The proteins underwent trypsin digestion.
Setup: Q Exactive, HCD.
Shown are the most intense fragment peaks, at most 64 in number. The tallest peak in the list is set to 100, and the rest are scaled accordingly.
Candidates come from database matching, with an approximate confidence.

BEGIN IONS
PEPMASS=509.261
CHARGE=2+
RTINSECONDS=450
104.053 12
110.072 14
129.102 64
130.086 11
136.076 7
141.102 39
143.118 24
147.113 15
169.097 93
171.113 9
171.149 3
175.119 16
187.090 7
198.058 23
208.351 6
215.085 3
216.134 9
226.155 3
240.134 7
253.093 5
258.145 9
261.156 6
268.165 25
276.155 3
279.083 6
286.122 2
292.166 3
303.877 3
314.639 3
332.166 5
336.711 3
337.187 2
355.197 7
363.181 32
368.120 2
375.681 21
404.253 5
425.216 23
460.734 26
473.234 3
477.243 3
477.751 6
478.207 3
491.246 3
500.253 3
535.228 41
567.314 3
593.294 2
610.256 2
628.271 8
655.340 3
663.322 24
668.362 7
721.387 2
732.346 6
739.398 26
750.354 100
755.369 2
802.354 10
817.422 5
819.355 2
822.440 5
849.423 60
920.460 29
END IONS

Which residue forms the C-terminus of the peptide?
Residue: arginine (R).

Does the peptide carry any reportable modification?
Nope.

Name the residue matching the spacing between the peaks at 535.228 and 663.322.
The spacing comes out at 128.094. That corresponds to lysine (K), residue mass 128.095.

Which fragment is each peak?
175.12 [y1], 363.18 [y3], 478.21 [y4], 535.23 [y5], 663.32 [y6], 332.17 [y6^2], 750.35 [y7], 375.68 [y7^2], 849.42 [y8], 425.22 [y8^2], 920.46 [y9], 460.73 [y9^2], 169.10 [b2], 268.17 [b3], 355.20 [b4], 655.34 [b7], 732.35 [y7-H2O], 337.19 [b4-H2O], 141.10 [a2], 500.25 [p-H2O^2], 143.12 [int(AV-CO)], 171.11 [int(AV)], 216.13 [int(SK)], 240.13 [int(AVS-H2O)], 258.15 [int(AVS)], 104.05 [Imm-M]

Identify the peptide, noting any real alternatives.
PAVSKGDGMR 0.99
Likely co-fragmented peptide: M[+15.9949]MATYKEK, charge 2, m/z 509.24; its peaks: 147.11 [y1], 276.16 [y2], 279.08 [b2], 404.25 [y3], 567.31 [y4], 668.36 [y5], 739.40 [y6]